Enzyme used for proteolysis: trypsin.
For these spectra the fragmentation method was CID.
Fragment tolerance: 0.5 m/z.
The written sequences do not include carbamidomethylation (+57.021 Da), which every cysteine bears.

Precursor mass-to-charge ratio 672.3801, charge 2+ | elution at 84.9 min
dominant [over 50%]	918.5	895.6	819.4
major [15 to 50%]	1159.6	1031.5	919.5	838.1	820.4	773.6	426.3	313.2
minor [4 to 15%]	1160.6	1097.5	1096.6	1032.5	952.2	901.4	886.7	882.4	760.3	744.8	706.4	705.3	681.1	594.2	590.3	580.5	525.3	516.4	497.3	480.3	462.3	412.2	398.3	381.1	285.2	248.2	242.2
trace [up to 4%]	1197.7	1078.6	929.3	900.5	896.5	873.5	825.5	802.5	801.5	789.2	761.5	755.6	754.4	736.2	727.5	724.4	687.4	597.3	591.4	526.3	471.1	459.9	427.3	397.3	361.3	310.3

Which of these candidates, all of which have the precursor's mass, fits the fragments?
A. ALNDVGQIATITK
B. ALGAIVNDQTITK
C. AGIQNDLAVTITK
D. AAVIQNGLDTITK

The answer is ALGAIVNDQTITK, option B. The number of matched b and y ions is 8 for A, 20 for B, 7 for C and 8 for D.

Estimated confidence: 99%
Peak assignments: b3 (242.2); y2 (248.2); a4 (285.2); b4 (313.2); y3 (361.3); a5 (398.3); b5 (426.3); b5 M+1 (427.3); y8 2+ (459.9); y4 (462.3); a6 (497.3); y9 2+ (516.4); b6 (525.3); b6 M+1 (526.3); y11 2+ (580.5); y5 (590.3); y5 M+1 (591.4); y6-H2O (687.4); y6 (705.3); y6 M+1 (706.4); b8 (754.4); y7-H2O (801.5); y7 (819.4); y7 M+1 (820.4); b9 (882.4); y8-H2O (900.5); y8-NH3 (901.4); y8 (918.5); y8 M+1 (919.5); y9 (1031.5); y9 M+1 (1032.5); b11-H2O (1078.6); b11 (1096.6); b11 M+1 (1097.5); y11 (1159.6); y11 M+1 (1160.6); b12 (1197.7)